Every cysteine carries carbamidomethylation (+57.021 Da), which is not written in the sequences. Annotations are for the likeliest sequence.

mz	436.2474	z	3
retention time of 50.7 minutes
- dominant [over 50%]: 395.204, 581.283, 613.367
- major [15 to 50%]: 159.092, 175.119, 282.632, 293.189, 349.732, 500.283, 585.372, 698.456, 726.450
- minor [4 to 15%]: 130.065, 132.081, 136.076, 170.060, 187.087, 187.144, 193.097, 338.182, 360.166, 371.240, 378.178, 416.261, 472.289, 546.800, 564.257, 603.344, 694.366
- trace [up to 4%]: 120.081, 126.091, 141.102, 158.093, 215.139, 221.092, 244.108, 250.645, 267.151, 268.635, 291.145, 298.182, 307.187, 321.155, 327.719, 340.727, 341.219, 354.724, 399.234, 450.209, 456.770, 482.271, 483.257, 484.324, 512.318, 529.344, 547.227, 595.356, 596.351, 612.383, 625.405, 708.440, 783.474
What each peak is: y1 +R at 175.119 | y2 +Y at 338.182 | y3 +G at 395.204 | y4 +W at 581.283 | y4 2+ at 291.145 | y5 +L at 694.366 | y8 2+ +REL at 546.800 | y9 2+ +L at 603.344 | b2 +TL at 215.139 | b3 +R at 371.240 | b4 +E at 500.283 | b4 2+ at 250.645 | b5 +L at 613.367 | b5 2+ at 307.187 | b6 +L at 726.450 | b7 2+ +W at 456.770 | y1-NH3 at 158.093 | y2-NH3 at 321.155 | y3-NH3 at 378.178 | y4-NH3 at 564.257 | y4-NH3 2+ at 282.632 | b4-H2O at 482.271 | b4-NH3 at 483.257 | b5-H2O at 595.356 | b5-H2O 2+ at 298.182 | b6-H2O at 708.440 | b6-H2O 2+ at 354.724 | a2 at 187.144 | a4 at 472.289 | a5 at 585.372 | a6 at 698.456 | int GY-CO at 193.097 | int GY at 221.092 | int WG at 244.108 | int LRE at 399.234 | int LREL at 512.318 | imm Y at 136.076 | imm W at 159.092
Rank 1: TLRELLWGYR
How sure: firm
Next best: -
Modifications: none; Molecular formula: C61H95N17O15; Theoretical neutral mass: 1305.7194 Da; Error: +0.8 ppm; Explained intensity: 83%; Bond coverage: 9 of 9; Protein match: Platelet glycoprotein 4 (CD36, P16671); Position in protein: 174-183; Observed mass: 1305.720 Da

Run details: The analysed material came from Homo sapiens. Proteolysis was carried out with trypsin. For these spectra the fragmentation method was HCD.